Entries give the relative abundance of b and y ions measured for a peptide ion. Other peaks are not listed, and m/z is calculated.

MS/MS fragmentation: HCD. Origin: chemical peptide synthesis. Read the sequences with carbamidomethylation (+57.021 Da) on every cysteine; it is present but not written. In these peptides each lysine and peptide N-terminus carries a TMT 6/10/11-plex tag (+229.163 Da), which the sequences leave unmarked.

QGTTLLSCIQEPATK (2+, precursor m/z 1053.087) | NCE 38
	358.229  31 (b_1)
	376.276  35 (y_1)
	415.250  14 (b_2)
	477.323  28 (y_2)
	516.298  20 (b_3)
	548.361  6 (y_3)
	617.346  36 (b_4)
	645.413  100 (y_4)
	730.430  37 (b_5)
	774.456  13 (y_5)
	843.514  24 (b_6)
	902.514  10 (y_6)
	930.546  11 (b_7)
	1015.599  4 (y_7)
	1090.576  9 (b_8)
	1175.629  5 (y_8)
	1203.661  5 (b_9)
	1262.661  5 (y_9)
	1331.719  5 (b_10)
	1375.745  1 (y_10)
	1460.762  5 (b_11)

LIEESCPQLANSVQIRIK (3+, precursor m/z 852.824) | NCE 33
	323.234  4 (y_3(2+))
	343.254  77 (b_1)
	376.276  50 (y_1)
	443.805  4 (y_5(2+))
	456.338  43 (b_2)
	489.360  18 (y_2)
	493.340  5 (y_6(2+))
	536.856  11 (y_7(2+))
	585.381  48 (b_3)
	593.877  11 (y_8(2+))
	629.396  16 (y_9(2+))
	645.461  11 (y_3)
	714.424  36 (b_4)
	758.545  7 (y_4)
	798.493  100 (y_12(2+))
	801.456  29 (b_5)
	878.509  25 (y_13(2+))
	886.604  12 (y_5)
	922.025  52 (y_14(2+))
	961.486  79 (b_6)
	985.672  9 (y_6)
	986.546  30 (y_15(2+))
	1034.557  9 (b_16(2+))
	1051.067  41 (y_16(2+))
	1072.704  7 (y_7)
	1091.099  7 (b_17(2+))
	1107.609  46 (y_17(2+))
	1186.598  9 (b_8)
	1186.747  9 (y_8)
	1257.784  25 (y_9)
	1299.682  7 (b_9)
	1370.868  5 (y_10)
	1595.979  7 (y_12)

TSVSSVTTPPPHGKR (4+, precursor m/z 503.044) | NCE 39
	175.119  7 (y_1)
	307.526  3 (y_6(3+))
	331.218  2 (b_1)
	339.877  9 (y_7(3+))
	363.732  4 (y_4(2+))
	412.259  12 (y_5(2+))
	418.250  13 (b_2)
	460.785  43 (y_6(2+))
	509.311  100 (y_7(2+))
	517.318  15 (b_3)
	559.835  21 (y_8(2+))
	604.350  14 (b_4)
	610.359  31 (y_9(2+))
	659.893  3 (y_10(2+))
	691.382  28 (b_5)
	703.409  1 (y_11(2+))
	790.451  6 (b_6)
	823.510  5 (y_5)
	920.563  5 (y_6)
	1017.616  1 (y_7)

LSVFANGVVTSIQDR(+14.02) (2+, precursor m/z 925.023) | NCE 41
	189.135  100 (y_1)
	304.162  5 (y_2)
	343.254  56 (b_1)
	430.286  75 (b_2)
	432.220  3 (y_3)
	529.355  40 (b_3)
	545.304  3 (y_4)
	632.336  6 (y_5)
	676.423  24 (b_4)
	733.384  4 (y_6)
	747.460  14 (b_5)
	832.452  5 (y_7)
	861.503  9 (b_6)
	918.525  19 (b_7)
	988.542  4 (y_9)
	1017.593  9 (b_8)
	1102.585  3 (y_10)
	1173.622  3 (y_11)

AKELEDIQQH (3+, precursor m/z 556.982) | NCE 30
	156.077  67 (y_1)
	284.135  7 (y_2)
	329.736  1 (b_2(2+))
	394.258  6 (b_3(2+))
	412.194  1 (y_3)
	450.800  5 (b_4(2+))
	515.321  10 (b_5(2+))
	525.278  7 (y_4)
	572.834  100 (b_6(2+))
	629.376  42 (b_7(2+))
	693.406  83 (b_8(2+))
	757.435  64 (b_9(2+))
	1144.661  3 (b_6)
	1257.745  3 (b_7)
	1385.804  3 (b_8)

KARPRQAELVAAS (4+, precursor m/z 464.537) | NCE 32
	106.050  16 (y_1)
	177.087  7 (y_2)
	460.277  7 (y_5)
	465.958  24 (b_8(3+))
	503.652  35 (b_9(3+))
	536.675  69 (b_10(3+))
	560.354  100 (b_11(3+))
	584.033  28 (b_12(3+))
	698.433  3 (b_8(2+))
	754.975  4 (b_9(2+))
	804.509  3 (b_10(2+))
	840.028  2 (b_11(2+))

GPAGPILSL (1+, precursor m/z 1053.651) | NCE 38
	219.134  3 (y_2)
	287.192  65 (b_1)
	332.218  2 (y_3)
	384.244  16 (b_2)
	455.282  68 (b_3)
	512.303  100 (b_4)
	542.355  3 (y_5)
	599.376  2 (y_6)
	609.356  23 (b_5)
	722.440  59 (b_6)
	767.466  5 (y_8)
	835.524  28 (b_7)
	922.556  9 (b_8)

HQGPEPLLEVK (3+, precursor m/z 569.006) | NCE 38
	184.118  1 (b_1(2+))
	248.147  7 (b_2(2+))
	276.658  37 (b_3(2+))
	325.185  15 (b_4(2+))
	359.239  2 (y_4(2+))
	367.229  40 (b_1)
	376.276  73 (y_1)
	389.706  60 (b_5(2+))
	438.232  100 (b_6(2+))
	464.307  3 (y_6(2+))
	475.344  69 (y_2)
	494.774  19 (b_7(2+))
	495.288  48 (b_2)
	551.316  3 (b_8(2+))
	552.309  53 (b_3)
	604.387  65 (y_3)
	649.362  2 (b_4)
	717.471  43 (y_4)
	778.405  34 (b_5)
	830.555  8 (y_5)
	927.608  8 (y_6)
	988.541  3 (b_7)

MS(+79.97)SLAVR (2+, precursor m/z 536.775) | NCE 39
	175.119  100 (y_1)
	273.174  1 (y_5(2+))
	274.187  8 (y_2)
	345.224  10 (y_3)
	361.211  13 (b_1)
	458.309  4 (y_4)
	545.341  14 (y_5)
	615.241  2 (b_3)
	728.325  5 (b_4)
	799.362  7 (b_5)

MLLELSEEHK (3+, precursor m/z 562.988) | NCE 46
	257.171  33 (y_2(2+))
	361.211  61 (b_1)
	376.276  98 (y_1)
	474.295  100 (b_2)
	513.335  36 (y_2)
	587.379  65 (b_3)
	642.377  9 (y_3)
	716.421  80 (b_4)
	771.420  3 (y_4)
	829.505  13 (b_5)
	858.452  7 (y_5)
	916.538  7 (b_6)
	971.536  2 (y_6)
	1045.580  2 (b_7)

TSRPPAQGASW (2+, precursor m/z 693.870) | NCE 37
	205.097  66 (y_1)
	292.129  75 (y_2)
	331.218  22 (b_1)
	418.250  12 (b_2)
	420.250  11 (b_6(2+))
	484.280  24 (b_7(2+))
	512.790  30 (b_8(2+))
	548.246  5 (y_5)
	548.309  39 (b_9(2+))
	574.351  35 (b_3)
	591.825  52 (b_10(2+))
	716.336  10 (y_7)
	813.389  100 (y_8)
	839.494  16 (b_6)
	967.552  15 (b_7)
	969.490  6 (y_9)
	1024.574  19 (b_8)
	1056.522  35 (y_10)
	1095.611  15 (b_9)
	1182.643  11 (b_10)

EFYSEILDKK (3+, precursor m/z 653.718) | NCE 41
	359.213  97 (b_1)
	367.270  89 (y_2(2+))
	376.276  100 (y_1)
	424.784  10 (y_3(2+))
	481.326  10 (y_4(2+))
	506.281  57 (b_2)
	537.868  11 (y_5(2+))
	602.389  4 (y_6(2+))
	645.905  13 (y_7(2+))
	669.345  41 (b_3)
	727.437  9 (y_8(2+))
	733.534  36 (y_2)
	756.377  27 (b_4)
	792.440  4 (b_9(2+))
	800.971  10 (y_9(2+))
	848.561  16 (y_3)
	885.419  81 (b_5)
	961.645  16 (y_4)
	998.503  35 (b_6)
	1074.729  6 (y_5)
	1111.587  12 (b_7)
	1203.771  8 (y_6)
	1226.614  34 (b_8)
	1290.803  9 (y_7)